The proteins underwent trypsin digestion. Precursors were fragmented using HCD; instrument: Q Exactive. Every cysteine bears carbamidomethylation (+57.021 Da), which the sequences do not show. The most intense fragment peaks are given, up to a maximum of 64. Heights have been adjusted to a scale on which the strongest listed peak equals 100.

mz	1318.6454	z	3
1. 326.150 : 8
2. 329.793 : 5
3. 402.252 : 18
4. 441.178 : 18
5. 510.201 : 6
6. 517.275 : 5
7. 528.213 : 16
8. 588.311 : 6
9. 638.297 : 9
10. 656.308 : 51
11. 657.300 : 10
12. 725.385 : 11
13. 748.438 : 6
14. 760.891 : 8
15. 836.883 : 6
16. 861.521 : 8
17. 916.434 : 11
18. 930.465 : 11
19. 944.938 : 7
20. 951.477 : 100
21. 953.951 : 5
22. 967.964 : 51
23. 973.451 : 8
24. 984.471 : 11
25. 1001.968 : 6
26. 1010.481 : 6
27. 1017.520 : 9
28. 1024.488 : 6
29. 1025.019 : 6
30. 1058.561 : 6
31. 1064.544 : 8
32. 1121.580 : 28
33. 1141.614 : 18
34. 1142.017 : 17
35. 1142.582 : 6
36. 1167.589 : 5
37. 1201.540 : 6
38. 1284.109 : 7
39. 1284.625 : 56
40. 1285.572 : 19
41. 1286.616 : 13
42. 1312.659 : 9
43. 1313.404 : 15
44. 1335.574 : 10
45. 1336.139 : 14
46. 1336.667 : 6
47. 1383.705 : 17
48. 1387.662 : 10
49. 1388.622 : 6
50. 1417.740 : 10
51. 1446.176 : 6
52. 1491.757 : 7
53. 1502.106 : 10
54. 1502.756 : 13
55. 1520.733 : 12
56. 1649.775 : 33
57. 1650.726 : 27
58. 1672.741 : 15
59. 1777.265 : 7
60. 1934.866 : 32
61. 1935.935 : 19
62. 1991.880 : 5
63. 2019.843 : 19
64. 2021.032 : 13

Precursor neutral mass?
3952.914 Da, found by subtracting 1.00728 from the m/z and multiplying the difference by 3.

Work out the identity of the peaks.
m/z 402.25: y3 +NLR
m/z 517.28: y4 +D
m/z 588.31: y5 +A
m/z 951.48: y8 +PEH
m/z 1064.54: y9 +I
m/z 1121.58: y10 +G
m/z 1284.63: y11 +Y
m/z 1383.71: y12 +V
m/z 1520.73: y13 +H
m/z 760.89: y13^2
m/z 1649.78: y14 +E
m/z 967.96: y17^2 +PGM
m/z 1024.49: y18^2 +L
m/z 1284.11: y23^2
m/z 326.15: b3 +THS
m/z 441.18: b4 +D
m/z 528.21: b5 +S
m/z 656.31: b6 +K
m/z 916.43: b8 +PY
m/z 973.45: b9 +G
m/z 1201.54: b11 +PM
m/z 1672.74: b16
m/z 836.88: b16^2
m/z 953.95: b18^2 +FS
m/z 1010.48: b19^2 +L
m/z 1502.76: y13-H2O
m/z 510.20: b5-H2O
m/z 638.30: b6-H2O
m/z 944.94: b18-H2O^2
m/z 1001.97: b19-NH3^2

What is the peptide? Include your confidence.
THSDSKPYGPMSVGLDFSLPGMEHVYGIPEHADNLR - confident

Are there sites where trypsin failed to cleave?
Count: 0.